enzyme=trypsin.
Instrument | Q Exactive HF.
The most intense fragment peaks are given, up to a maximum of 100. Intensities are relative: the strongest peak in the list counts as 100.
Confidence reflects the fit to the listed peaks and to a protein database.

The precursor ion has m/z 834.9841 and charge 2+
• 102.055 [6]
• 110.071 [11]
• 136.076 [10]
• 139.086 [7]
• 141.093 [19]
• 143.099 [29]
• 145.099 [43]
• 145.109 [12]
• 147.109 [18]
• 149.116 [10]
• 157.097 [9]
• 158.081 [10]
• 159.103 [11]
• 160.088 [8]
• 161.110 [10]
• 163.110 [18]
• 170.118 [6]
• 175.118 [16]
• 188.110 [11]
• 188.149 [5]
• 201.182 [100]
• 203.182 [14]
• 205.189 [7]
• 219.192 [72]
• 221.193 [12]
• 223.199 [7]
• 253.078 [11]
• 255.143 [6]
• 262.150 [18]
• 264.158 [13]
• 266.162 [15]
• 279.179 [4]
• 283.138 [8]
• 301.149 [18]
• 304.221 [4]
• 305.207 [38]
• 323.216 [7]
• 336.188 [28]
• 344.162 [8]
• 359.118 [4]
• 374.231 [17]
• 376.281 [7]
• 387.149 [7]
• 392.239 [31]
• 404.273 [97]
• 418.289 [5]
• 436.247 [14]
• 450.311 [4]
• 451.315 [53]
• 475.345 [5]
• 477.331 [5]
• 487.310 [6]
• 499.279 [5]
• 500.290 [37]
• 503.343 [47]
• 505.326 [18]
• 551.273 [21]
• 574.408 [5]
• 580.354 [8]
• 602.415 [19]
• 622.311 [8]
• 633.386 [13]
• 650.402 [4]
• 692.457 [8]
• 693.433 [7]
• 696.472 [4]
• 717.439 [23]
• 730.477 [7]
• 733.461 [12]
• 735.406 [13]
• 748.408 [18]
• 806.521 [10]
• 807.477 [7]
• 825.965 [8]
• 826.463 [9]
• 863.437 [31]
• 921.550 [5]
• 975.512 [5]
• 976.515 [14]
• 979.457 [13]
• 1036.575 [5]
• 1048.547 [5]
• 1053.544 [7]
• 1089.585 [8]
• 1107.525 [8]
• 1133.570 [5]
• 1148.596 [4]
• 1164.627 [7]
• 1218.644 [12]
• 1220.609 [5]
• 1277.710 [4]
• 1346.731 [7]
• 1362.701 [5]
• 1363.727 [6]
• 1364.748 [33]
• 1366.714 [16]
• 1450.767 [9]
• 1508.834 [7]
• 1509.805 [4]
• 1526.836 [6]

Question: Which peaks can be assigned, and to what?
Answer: 451.315 -> y1 +K[+304.2054], 580.354 -> y2 +E, 693.433 -> y3 +L, 806.521 -> y4 +L, 921.550 -> y5 +D, 1036.575 -> y6 +D, 1164.627 -> y7 +Q, 1277.710 -> y8 +I, 392.239 -> b1 +[+304.2054]-S, 505.326 -> b2 +I, 633.386 -> b3 +Q, 748.408 -> b4 +D, 863.437 -> b5 +D, 976.515 -> b6 +L, 1089.585 -> b7 +L, 1218.644 -> b8 +E, 487.310 -> b2-H2O, 477.331 -> a2, 825.965 -> prec-H2O^2, 826.463 -> prec-NH3^2, 102.055 -> imm. E

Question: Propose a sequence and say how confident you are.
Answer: [+304.2054]-SIQDDLLEK[+304.2054]
Assignment confidence: confident

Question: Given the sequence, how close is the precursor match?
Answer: From the calculated m/z, 834.9850, an error of -1.1 ppm follows.